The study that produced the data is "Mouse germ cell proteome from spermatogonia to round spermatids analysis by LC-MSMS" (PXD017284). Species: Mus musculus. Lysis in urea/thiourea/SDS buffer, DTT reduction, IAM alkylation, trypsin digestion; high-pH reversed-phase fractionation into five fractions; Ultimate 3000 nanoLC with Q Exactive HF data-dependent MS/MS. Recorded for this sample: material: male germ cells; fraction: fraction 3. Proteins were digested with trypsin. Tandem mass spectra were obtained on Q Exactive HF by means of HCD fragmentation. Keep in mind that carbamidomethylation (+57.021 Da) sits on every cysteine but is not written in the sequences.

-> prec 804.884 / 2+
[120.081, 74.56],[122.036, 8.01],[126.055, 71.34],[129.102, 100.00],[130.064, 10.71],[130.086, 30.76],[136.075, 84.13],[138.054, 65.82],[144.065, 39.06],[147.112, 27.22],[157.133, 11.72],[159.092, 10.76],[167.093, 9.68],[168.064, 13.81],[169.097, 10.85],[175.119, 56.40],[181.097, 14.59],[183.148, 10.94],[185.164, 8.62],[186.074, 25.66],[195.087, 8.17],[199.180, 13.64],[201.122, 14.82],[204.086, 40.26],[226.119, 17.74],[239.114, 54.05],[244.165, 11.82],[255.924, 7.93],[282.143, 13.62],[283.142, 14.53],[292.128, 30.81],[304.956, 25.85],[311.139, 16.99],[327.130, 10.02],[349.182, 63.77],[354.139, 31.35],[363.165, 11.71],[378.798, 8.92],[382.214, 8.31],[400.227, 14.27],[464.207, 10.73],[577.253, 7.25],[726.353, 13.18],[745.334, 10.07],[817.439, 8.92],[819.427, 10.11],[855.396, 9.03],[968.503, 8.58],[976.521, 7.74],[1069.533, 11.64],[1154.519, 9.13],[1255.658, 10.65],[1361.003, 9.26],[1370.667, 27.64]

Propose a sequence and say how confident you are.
{"THDSVTILMFN(deam)SSR": "98%"}

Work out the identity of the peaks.
  120.081 imm F
  175.119 y1
  239.114 b2
  349.182 y3
  354.139 b3
  464.207 y4
  855.396 y7
  968.503 y8
  1069.533 y9
  1255.658 y11
  1370.667 y12

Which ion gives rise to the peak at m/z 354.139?
The ion b3 gives the peak at m/z 354.139; it corresponds to the first 3 residues (THD), charge 1+.

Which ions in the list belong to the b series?
b2 and b3.

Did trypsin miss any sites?
None.